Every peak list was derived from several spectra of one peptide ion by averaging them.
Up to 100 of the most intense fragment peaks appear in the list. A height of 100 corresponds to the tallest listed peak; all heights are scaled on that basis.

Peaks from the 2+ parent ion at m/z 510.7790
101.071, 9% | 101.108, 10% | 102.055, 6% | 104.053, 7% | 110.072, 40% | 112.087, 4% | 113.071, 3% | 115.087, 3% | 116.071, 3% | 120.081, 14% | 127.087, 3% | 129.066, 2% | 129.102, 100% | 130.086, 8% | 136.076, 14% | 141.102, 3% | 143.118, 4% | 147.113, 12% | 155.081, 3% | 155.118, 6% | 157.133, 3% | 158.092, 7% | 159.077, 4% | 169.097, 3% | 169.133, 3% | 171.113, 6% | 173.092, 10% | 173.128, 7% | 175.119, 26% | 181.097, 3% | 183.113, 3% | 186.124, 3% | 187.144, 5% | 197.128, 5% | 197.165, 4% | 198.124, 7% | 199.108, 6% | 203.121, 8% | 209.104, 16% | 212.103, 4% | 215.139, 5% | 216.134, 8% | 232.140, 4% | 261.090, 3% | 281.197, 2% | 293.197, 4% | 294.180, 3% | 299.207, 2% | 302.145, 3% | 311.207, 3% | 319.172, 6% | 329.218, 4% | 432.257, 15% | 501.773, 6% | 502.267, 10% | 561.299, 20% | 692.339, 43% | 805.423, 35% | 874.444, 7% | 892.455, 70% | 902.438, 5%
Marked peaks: y1 +R 175.119, y2 +G 232.140, y3 +S 319.172, y4 +L 432.257, y5 +E 561.299, y6 +M 692.339, y7 +I 805.423, y8 +S 892.455, b2 +KS 216.134, b3 +I 329.218, y1-NH3 158.092, y3-NH3 302.145, y8-H2O 874.444, b2-H2O 198.124, b2-NH3 199.108, b3-H2O 311.207, a1 101.108, precursor-H2O++ 501.773, precursor-NH3++ 502.267, internal-ME 261.090, immonium E 102.055, immonium M 104.053, immonium R-NH3 112.087
Best hit: KSIMELSGR, confident, 99%
Modified residues: none; Elemental formula: C42H77N13O14S; Explained intensity: 48%; Cleavages seen: 8 of 8; Taxon: Escherichia coli; Order not shown by the fragments: none

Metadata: Sample species: Escherichia coli. Peptides were fragmented with HCD.